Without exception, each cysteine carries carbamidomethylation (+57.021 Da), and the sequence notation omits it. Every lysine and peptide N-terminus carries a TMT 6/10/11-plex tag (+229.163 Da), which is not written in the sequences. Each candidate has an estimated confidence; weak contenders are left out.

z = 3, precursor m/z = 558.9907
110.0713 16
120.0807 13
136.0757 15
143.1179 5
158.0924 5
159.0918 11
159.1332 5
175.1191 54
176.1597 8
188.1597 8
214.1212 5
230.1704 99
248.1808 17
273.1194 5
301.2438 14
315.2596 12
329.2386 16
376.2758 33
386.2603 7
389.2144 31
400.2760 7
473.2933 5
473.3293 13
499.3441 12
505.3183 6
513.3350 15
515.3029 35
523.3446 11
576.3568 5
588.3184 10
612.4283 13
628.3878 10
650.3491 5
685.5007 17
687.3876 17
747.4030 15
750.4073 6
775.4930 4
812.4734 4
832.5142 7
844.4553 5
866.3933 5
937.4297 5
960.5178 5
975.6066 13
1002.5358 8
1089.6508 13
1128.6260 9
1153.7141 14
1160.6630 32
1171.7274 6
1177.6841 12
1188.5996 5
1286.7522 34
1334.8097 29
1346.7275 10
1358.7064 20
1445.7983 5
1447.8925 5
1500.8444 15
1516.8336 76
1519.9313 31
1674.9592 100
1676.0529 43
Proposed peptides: {"VADLWKDVDR": "99%"}
Chemical formula: C70[13C]8H125N17[15N]2O21; Monoisotopic mass: 1673.9507 Da; Mass error: -0.2 ppm; Bond coverage: 7 of 9; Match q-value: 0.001; Protein's organism: Homo sapiens; Neutral mass: 1673.950 Da; Order taken from the database: W5-K6, V8-D9
Matched peaks: y(1) = 175.1191; y(3) = 389.2144; y(7) = 1160.6630; y(9) = 1346.7275; b(1) = 329.2386; b(2) = 400.2760; b(3) = 515.3029; b(4) = 628.3878; b(6) = 1171.7274; b(7) = 1286.7522; b(9) = 1500.8444; y(1)-NH3 = 158.0924; y(2)-NH3 = 273.1194; b(6)-H2O = 1153.7141; a(1) = 301.2438; p = 1674.9592; int. KDVD = 687.3876; Imm-W = 159.0918; whole tag = 230.1704

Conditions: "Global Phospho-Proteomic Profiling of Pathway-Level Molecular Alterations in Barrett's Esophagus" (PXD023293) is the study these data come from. The origin of the sample is Homo sapiens. Experimental condition: material: esophageal biopsy; multiplexed: Barrett's esophagus, paired adjacent normal and non-Barrett's control biopsies. The digestion used trypsin. Measurements were performed with Q Exactive HF-X as the instrument. Charge deconvolution was applied to those fragments whose charge was readable.